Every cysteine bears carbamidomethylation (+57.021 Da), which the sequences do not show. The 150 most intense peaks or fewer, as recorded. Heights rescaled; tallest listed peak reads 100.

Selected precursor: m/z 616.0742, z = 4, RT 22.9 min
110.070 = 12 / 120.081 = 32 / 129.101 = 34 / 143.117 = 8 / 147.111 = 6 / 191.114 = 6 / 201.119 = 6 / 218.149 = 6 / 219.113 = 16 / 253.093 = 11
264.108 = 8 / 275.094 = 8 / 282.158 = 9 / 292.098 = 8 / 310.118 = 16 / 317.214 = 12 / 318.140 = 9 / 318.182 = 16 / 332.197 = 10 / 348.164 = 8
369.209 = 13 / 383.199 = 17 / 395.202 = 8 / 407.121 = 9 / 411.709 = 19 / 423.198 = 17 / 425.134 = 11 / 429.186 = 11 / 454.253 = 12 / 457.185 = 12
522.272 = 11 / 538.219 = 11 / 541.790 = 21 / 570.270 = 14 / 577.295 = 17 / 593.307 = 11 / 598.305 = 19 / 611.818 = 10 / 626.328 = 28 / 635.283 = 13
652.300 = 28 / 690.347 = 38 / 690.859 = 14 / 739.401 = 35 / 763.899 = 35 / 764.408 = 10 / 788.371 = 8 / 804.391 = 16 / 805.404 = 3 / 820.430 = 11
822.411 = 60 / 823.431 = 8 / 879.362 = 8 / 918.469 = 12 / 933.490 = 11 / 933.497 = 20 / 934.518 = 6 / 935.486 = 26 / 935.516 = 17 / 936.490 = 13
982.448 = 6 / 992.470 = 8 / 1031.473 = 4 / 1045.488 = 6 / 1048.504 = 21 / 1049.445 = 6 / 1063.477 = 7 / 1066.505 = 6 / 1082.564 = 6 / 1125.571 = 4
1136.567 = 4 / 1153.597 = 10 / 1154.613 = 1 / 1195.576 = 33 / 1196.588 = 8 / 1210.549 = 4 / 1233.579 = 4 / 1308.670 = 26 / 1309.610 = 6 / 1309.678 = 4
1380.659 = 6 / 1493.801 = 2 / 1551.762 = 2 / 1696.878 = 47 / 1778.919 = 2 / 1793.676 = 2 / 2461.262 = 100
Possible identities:
* KVDGHDLGLFAIFDGHLGHDVAK [0.99]
Chemical formula: C112H169N31O32 | Theoretical neutral mass: 2460.2550 Da | Matched intensity: 73% | Stretches of unproven order: K1-D6, G15-H16, G18-D20
Explained peaks:
- 110.070: imm H
- 120.081: imm F
- 129.101: y1-H2O
- 147.111: y1
- 201.119: y2-NH3
- 218.149: y2
- 219.113: internal-FA
- 253.093: internal-HD
- 317.214: y3
- 318.140: b6-NH3 2+
- 318.182: internal-GLF
- 332.197: internal-LFA
- 383.199: b7 2+
- 411.709: b8 2+
- 423.198: internal-GHDL
- 457.185: internal-FDGH
- 541.790: b10 2+
- 577.295: b11 2+
- 598.305: y11 2+
- 611.818: precursor-NH3 4+
- 626.328: y6
- 635.283: b6-NH3
- 652.300: b6
- 690.347: y13 2+
- 739.401: y7
- 763.899: y14 2+
- 764.408: y14 2+ isotope
- 804.391: b8-H2O
- 820.430: y15 2+
- 822.411: b8
- 918.469: b17 2+
- 933.490: y9
- 935.486: b9
- 936.490: b9 isotope
- 1031.473: y10-NH3
- 1048.504: y10
- 1082.564: b10
- 1136.567: b11-NH3
- 1153.597: b11
- 1195.576: y11
- 1196.588: y11 isotope
- 1308.670: y12
- 1309.678: y12 isotope
- 1696.878: y16
- 2461.262: precursor

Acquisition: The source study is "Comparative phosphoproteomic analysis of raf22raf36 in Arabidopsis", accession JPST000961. The sample analysed here came from Arabidopsis thaliana. Proteolysis: trypsin. The mass spectrometer used for acquisition was TripleTOF 5600.